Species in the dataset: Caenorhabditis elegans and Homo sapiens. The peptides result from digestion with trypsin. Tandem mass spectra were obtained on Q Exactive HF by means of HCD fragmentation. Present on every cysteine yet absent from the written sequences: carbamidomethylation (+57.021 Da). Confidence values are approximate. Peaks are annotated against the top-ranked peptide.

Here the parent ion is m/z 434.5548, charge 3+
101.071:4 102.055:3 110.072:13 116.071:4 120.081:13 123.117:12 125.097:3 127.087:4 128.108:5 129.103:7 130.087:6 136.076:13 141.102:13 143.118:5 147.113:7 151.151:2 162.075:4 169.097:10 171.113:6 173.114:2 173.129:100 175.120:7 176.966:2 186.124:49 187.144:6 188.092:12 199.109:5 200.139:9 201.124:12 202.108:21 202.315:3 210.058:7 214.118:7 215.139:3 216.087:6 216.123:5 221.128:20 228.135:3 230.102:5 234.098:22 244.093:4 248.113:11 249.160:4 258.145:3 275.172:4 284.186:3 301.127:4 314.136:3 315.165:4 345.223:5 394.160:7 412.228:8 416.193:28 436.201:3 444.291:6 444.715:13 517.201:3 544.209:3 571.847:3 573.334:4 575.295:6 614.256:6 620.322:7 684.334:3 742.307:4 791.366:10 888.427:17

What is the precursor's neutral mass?
1300.643 Da = 3 × (m/z − 1.00728).

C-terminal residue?
K (lysine).

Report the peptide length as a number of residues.
Its length is 11 residues.

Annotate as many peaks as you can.
a2 173.129 | y7 888.427 | Imm-H 110.072 | y7++ 444.715 | Imm-Y 136.076 | b2 201.124 | y6 791.366 | y3 412.228 | y1 147.113 | y1-H2O 129.103 | int. PTDYH 614.256 | y4 575.295 | y1-NH3 130.087 | Imm-Q 101.071 | y2 275.172 | b3 315.165 | int. PTD 314.136 | y2-NH3 258.145 | y7-NH3++ 436.201 | int. TDYH 517.201

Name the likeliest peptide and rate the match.
SINVPTDYHQK - 99%

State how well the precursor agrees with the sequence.
theoretical_mz=434.5543; error=+1.1 ppm.

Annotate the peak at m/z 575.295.
The annotation at m/z 575.295 is y4, which stands for the last 4 residues (YHQK), charge 1+.

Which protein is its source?
K Homology domain-containing protein (vgln-1, Q17832, Caenorhabditis elegans), residues 1010 to 1020.